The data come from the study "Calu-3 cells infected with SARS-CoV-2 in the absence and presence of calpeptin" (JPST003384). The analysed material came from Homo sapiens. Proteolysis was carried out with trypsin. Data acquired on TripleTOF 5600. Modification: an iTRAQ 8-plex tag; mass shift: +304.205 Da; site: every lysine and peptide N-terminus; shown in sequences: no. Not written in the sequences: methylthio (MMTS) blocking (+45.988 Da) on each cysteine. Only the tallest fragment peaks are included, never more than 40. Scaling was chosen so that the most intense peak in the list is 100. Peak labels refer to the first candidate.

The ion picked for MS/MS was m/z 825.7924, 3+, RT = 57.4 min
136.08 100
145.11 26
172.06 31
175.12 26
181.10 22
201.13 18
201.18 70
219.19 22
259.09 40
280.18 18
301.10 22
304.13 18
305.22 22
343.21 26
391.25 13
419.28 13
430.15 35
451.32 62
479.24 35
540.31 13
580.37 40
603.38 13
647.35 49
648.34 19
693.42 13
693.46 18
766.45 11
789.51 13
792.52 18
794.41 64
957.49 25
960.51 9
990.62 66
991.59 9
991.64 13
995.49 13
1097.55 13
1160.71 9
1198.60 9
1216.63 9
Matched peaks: 451.32 = y1 | 580.37 = y2 | 693.46 = y3 | 792.52 = y4 | 990.62 = y6 | 1160.71 = y8 | 647.35 = b4 | 794.41 = b5 | 957.49 = b6 | 1216.63 = b9 | 1097.55 = b8-H2O | 1198.60 = b9-H2O | 136.08 = Imm-Y
Likeliest peptide: GGPMFYASTVGLPTVLEK, 90%
Share of listed intensity explained: 45% | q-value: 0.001 | From protein: Peroxisomal bifunctional enzyme (EHHADH, Q08426) | Location: 661-678 | Protein's organism: Homo sapiens